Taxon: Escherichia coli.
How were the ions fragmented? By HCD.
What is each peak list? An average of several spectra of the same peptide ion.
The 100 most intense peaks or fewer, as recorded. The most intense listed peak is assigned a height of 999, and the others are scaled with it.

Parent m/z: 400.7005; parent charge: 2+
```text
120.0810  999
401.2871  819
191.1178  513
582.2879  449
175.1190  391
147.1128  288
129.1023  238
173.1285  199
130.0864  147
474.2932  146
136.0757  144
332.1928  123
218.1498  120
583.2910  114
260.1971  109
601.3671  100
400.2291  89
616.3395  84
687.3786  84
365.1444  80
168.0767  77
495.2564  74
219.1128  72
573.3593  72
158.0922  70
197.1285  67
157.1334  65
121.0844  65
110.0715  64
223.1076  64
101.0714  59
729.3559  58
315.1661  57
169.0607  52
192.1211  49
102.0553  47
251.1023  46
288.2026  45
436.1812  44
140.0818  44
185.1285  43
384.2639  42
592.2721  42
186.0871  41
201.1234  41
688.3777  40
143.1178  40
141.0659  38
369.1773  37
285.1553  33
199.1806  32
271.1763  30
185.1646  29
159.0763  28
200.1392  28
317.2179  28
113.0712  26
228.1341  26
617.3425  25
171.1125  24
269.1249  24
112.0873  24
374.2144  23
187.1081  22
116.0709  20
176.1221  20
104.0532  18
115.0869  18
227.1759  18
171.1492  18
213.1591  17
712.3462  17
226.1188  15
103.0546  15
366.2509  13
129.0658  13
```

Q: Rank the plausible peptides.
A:
1) AFSYNAK (0.99)

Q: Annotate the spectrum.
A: imm(F) at 120.0810, a2 at 191.1178, y5 at 582.2879, y1 at 147.1128, y1-18 at 129.1023, y1-17 at 130.0864, imm(Y) at 136.0757, y3 at 332.1928, y2 at 218.1498, y5 M+1 at 583.2910, int SYN at 365.1444, y4 at 495.2564, b2 at 219.1128, int NA-28 at 158.0922, imm(F) M+1 at 121.0844, int SY-28 at 223.1076, y6 at 729.3559, y3-17 at 315.1661, a2 M+1 at 192.1211, int SY at 251.1023, int SYNA at 436.1812, int NA at 186.0871, y2-17 at 201.1234, y2-18 at 200.1392

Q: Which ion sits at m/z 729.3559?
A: The peak at m/z 729.3559 is the ion y6, which here means the last 6 residues (FSYNAK), charge 1+.